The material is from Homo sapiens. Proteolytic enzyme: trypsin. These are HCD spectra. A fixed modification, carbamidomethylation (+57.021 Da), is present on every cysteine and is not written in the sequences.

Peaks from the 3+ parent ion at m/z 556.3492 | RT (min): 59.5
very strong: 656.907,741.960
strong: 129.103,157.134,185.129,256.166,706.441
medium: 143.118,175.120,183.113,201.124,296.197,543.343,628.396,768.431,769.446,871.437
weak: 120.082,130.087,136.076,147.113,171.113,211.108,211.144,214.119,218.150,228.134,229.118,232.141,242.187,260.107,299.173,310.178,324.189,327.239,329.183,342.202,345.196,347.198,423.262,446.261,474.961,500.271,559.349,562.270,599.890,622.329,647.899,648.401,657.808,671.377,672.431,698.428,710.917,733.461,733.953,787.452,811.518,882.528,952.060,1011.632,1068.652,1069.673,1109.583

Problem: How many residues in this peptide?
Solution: 17 amino acid residues.

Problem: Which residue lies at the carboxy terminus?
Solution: The residue is arginine (R).

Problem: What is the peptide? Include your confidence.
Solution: ALAVGGLGSIIRVLTAR (99%)

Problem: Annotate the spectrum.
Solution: 656.907 -> y13++, 741.960 -> y15++, 185.129 -> b2, 706.441 -> y14++, 157.134 -> a2, 256.166 -> b3, 628.396 -> y12++, 143.118 -> AV-CO internal, 543.343 -> y10++, 201.124 -> SI internal, 175.120 -> y1, 183.113 -> SI-H2O internal, 811.518 -> y7-NH3, 171.113 -> AV internal, 1068.652 -> y10-NH3, 698.428 -> y6-NH3, 599.890 -> y11++, 1011.632 -> y9-NH3, 647.899 -> y13-H2O++, 214.119 -> VGG internal, 228.134 -> AVG internal

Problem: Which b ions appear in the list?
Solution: b2 and b3.